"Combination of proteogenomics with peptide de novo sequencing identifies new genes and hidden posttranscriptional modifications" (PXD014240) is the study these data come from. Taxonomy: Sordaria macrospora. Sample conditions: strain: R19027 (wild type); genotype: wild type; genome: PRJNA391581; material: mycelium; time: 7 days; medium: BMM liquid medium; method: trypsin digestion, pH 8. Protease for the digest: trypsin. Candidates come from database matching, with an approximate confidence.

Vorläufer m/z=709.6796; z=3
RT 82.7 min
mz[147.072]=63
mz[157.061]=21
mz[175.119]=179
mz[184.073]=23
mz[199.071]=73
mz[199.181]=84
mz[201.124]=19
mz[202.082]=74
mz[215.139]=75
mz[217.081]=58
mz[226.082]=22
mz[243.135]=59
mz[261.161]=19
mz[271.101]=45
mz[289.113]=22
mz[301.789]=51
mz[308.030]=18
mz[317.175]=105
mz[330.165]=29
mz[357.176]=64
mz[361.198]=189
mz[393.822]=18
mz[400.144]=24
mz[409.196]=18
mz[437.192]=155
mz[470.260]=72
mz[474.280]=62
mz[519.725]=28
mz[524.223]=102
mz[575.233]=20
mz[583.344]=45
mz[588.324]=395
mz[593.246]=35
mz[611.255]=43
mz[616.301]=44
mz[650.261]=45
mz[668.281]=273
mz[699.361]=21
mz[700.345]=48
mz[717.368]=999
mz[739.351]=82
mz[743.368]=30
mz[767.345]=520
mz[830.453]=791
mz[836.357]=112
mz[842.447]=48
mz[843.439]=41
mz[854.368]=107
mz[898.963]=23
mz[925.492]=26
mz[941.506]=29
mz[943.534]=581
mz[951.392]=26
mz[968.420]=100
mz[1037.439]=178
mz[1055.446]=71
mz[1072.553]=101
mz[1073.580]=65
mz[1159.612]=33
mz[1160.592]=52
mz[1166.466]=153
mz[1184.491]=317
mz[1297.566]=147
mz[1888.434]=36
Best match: (ac)-AWHSSGVSNSELIENLWR
ID confidence: 99%
Modifications: acetylation on the N-terminus
Formula: C94H139N27O30
Theoretical neutral mass: 2126.0181 Da
Matched intensity: 86%
Bond coverage: 15 of 17
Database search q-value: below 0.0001
Protein match: protein-L-isoaspartate(D-aspartate) O-methyltransferase (SMACR_07566, A0A8S8ZZR7)
Residues: 2-19
Organism: Sordaria macrospora
Order not shown by the fragments: A1-H3
Marked peaks:
mz[147.072]=63 = ?
mz[157.061]=21 = ?
mz[175.119]=179 = y1
mz[184.073]=23 = internal-SN-18
mz[199.071]=73 = internal-SE-18
mz[199.181]=84 = ?
mz[201.124]=19 = ?
mz[202.082]=74 = internal-SN
mz[215.139]=75 = internal-EL-28
mz[217.081]=58 = internal-SE
mz[226.082]=22 = ?
mz[243.135]=59 = internal-EL
mz[261.161]=19 = ?
mz[271.101]=45 = internal-SNS-18
mz[289.113]=22 = internal-SNS
mz[301.789]=51 = ?
mz[308.030]=18 = ?
mz[317.175]=105 = ?
mz[330.165]=29 = internal-SEL
mz[357.176]=64 = internal-IEN
mz[361.198]=189 = y2
mz[393.822]=18 = ?
mz[400.144]=24 = ?
mz[409.196]=18 = a3
mz[437.192]=155 = b3
mz[470.260]=72 = internal-LIEN
mz[474.280]=62 = y3
mz[519.725]=28 = b10-17(2+)
mz[524.223]=102 = b4
mz[575.233]=20 = ?
mz[583.344]=45 = ?
mz[588.324]=395 = y4
mz[593.246]=35 = b5-18
mz[611.255]=43 = b5
mz[616.301]=44 = ?
mz[650.261]=45 = b6-18
mz[668.281]=273 = b6
mz[699.361]=21 = y5-18
mz[700.345]=48 = y5-17
mz[717.368]=999 = y5
mz[739.351]=82 = a7
mz[743.368]=30 = ?
mz[767.345]=520 = b7
mz[830.453]=791 = y6
mz[836.357]=112 = b8-18
mz[842.447]=48 = ?
mz[843.439]=41 = ?
mz[854.368]=107 = b8
mz[898.963]=23 = ?
mz[925.492]=26 = ?
mz[941.506]=29 = ?
mz[943.534]=581 = y7
mz[951.392]=26 = b9-17
mz[968.420]=100 = b9
mz[1037.439]=178 = b10-18
mz[1055.446]=71 = b10
mz[1072.553]=101 = ?
mz[1073.580]=65 = ?
mz[1159.612]=33 = y9
mz[1160.592]=52 = ?
mz[1166.466]=153 = b11-18
mz[1184.491]=317 = b11
mz[1297.566]=147 = b12
mz[1888.434]=36 = ?